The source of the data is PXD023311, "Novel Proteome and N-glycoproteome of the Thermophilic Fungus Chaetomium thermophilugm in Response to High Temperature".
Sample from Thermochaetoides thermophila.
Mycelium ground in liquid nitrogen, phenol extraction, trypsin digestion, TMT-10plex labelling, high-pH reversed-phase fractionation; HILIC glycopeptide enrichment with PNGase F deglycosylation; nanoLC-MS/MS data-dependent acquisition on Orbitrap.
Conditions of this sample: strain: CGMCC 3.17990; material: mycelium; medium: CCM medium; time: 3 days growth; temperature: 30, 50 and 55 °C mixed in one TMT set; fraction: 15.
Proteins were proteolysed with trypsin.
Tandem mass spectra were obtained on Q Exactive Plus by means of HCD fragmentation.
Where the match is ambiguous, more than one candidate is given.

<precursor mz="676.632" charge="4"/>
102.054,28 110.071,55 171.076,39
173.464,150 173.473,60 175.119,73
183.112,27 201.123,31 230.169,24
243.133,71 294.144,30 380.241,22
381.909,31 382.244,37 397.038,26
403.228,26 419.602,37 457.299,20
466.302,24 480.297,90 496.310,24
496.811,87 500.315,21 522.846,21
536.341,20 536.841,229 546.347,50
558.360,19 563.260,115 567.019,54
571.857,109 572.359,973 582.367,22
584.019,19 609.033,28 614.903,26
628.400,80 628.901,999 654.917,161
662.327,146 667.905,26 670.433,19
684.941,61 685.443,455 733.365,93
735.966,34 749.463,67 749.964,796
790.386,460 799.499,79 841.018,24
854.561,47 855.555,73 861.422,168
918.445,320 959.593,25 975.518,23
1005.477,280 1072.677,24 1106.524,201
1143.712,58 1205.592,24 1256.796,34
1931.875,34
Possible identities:
  (+229.16)-K(+229.16)GDSIIAILEVTSGAGAVC(+57.02)VER | 99%
Elemental formula: C111[13C]8H205N29[15N]2O37S
Monoisotopic mass: 2702.5042 Da
Cleavages seen: 17 of 21
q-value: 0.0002
Observed mass: 2702.499 Da
Annotated peaks: 175.119 -> y1 +R | 403.228 -> y3 +VE | 563.260 -> y4 +C(+57.02) | 662.327 -> y5 +V | 733.365 -> y6 +A | 790.386 -> y7 +G | 861.422 -> y8 +A | 918.445 -> y9 +G | 1005.477 -> y10 +S | 1106.524 -> y11 +T | 1205.592 -> y12 +V | 380.241 -> b3²⁺ +(+229.16)-K(+229.16)GD | 959.593 -> b5 +SI | 480.297 -> b5²⁺ | 1072.677 -> b6 +I | 536.841 -> b6²⁺ | 1143.712 -> b7 +A | 572.359 -> b7²⁺ | 1256.796 -> b8 +I | 628.901 -> b8²⁺ | 685.443 -> b9²⁺ +L | 749.964 -> b10²⁺ +E | 799.499 -> b11²⁺ +V | 841.018 -> b12-H2O²⁺ | 183.112 -> internal SI-H2O | 201.123 -> internal SI | 243.133 -> internal LE | 102.054 -> imm. E | 230.169 -> whole tag